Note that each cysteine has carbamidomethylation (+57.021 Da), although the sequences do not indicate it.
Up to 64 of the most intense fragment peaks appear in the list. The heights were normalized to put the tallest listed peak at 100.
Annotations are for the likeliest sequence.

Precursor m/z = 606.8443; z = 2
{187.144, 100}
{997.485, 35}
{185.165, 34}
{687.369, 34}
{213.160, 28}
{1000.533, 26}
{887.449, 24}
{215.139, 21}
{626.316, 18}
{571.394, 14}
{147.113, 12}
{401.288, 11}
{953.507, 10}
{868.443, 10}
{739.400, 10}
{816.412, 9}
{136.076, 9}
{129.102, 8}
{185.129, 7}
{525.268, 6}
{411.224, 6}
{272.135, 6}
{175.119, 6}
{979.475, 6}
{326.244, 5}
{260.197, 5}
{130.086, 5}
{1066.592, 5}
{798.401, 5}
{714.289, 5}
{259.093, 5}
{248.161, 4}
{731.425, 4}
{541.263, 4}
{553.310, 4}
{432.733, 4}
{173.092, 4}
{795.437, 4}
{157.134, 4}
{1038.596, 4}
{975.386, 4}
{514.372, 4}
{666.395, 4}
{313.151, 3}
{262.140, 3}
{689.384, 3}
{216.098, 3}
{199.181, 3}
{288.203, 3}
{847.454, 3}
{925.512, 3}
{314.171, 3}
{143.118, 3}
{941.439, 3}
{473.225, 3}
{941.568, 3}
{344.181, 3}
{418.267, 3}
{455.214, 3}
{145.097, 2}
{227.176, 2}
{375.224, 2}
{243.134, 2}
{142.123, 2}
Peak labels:
185.165	a2
687.369	y6
213.160	b2
1000.533	y9
887.449	y8
147.113	y1
816.412	y7
129.102	y1-H2O
326.244	b3
130.086	y1-NH3
798.401	y7-H2O
541.263	internal PSQID
313.151	internal PSQ
262.140	y2
314.171	internal IAE
375.224	y3
Possible peptides: {"VIIAEPSQIDK": 0.99}
PTMs: none
Matched intensity: 35%
Cleavages seen: 7 of 10
Looks chimeric with: TIEEITNYTK, charge 2, m/z 606.31; its peaks: b2 215.139, y2 248.161, b3 344.181, y3 411.224, b4 473.225, y4 525.268, y5 626.316, y6 739.400, y7 868.443, y8 997.485

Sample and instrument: Organisms in this study: Sulfurospirillum multivorans and Sulfurospirillum cavolei NBRC 109482. Recorded for this sample: material: cells; extract: crude extract, short SDS gel cleanup. Proteins were subjected to digestion with trypsin. Spectra were acquired by HCD fragmentation; the instrument was Orbitrap Fusion.